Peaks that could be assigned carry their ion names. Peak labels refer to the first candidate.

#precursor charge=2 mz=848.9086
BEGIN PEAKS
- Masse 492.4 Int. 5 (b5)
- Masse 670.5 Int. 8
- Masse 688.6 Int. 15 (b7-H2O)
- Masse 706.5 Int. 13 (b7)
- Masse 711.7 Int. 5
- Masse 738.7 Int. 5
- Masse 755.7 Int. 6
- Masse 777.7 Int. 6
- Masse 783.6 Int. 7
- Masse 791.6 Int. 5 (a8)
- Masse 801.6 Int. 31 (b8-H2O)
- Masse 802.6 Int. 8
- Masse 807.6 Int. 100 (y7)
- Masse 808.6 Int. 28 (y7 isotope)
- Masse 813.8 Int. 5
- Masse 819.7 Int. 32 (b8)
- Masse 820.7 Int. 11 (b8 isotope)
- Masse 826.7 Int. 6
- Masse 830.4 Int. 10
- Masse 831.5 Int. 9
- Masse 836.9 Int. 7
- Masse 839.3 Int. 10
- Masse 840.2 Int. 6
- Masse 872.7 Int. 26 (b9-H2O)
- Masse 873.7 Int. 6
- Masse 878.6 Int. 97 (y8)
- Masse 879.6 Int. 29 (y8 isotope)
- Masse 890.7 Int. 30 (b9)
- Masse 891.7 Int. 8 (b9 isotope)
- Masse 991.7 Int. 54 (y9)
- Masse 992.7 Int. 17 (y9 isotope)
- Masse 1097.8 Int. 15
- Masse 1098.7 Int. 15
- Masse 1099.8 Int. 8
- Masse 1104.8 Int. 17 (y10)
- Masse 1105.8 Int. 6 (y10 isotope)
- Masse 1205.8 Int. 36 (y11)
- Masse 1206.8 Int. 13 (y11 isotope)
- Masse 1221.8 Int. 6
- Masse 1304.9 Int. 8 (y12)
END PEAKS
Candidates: {"SM(ox)SAVTLLAPDDDAFK": 0.90}
Modifications: oxidation on M2
Chemical formula: C73H117N17O27S
Precursor mass error: +0.1 ppm
Share of listed intensity explained: 80%
Bonds covered: 6 of 15
Precursor neutral mass: 1695.803 Da

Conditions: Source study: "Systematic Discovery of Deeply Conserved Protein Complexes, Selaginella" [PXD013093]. Species sampled: Selaginella moellendorffii. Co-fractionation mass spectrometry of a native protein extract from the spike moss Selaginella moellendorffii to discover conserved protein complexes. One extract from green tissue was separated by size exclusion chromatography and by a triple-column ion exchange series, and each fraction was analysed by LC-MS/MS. Sample details: run type: fraction series; material: green tissue; extract: native protein extract, size exclusion chromatography; fraction: SEC fraction 20. Protein cleavage by trypsin. The experiment used Orbitrap Fusion Lumos as its mass spectrometer. Expect fragment mass errors of up to 0.5 m/z.